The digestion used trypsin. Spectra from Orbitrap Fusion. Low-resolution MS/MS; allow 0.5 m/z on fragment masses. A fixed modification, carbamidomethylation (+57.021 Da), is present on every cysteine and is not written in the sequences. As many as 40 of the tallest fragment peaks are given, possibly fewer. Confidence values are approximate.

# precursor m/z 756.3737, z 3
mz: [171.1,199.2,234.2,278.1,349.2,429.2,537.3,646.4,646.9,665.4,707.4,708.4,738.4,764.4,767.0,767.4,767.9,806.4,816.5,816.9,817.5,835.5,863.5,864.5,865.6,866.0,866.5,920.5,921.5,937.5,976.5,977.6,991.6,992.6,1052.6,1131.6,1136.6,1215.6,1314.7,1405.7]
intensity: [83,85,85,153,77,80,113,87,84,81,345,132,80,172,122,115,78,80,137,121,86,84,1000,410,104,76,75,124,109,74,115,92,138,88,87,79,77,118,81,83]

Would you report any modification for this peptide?
Negative.

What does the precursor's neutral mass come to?
2266.099 Da [(m/z − 1.00728) × 3].

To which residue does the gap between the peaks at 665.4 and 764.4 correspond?
Delta = 99.0; match: valine (V) (residue mass 99.1).

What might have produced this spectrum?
{"KYNMQVVGPNCLGVMNLDSK": "secure"}

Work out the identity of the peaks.
863.5 [y8 or b7]; 707.4 [y6]; 764.4 [b6]; 708.4 [y6 13C]; 920.5 [b8]; 976.5 [y9]; 537.3 [b4]; 977.6 [y9 13C]; 646.4 [b11++]; 234.2 [y2]; 835.5 [a7]; 665.4 [b5]; 806.4 [y7]; 1131.6 [b10]; 349.2 [y3]; 1136.6 [y10]; 866.0 [y16++]

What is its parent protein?
4-hydroxybutyrate--CoA ligase [ADP-forming] (Nmar_0206, A9A1Y1), residues 120 to 139.

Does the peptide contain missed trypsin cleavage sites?
Cleavage was missed after K1, for a total of 1.

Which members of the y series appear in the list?
y2, y3, y6, y7, y9, y10 and y16.

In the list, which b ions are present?
b4, b5, b6, b8, b10 and b11.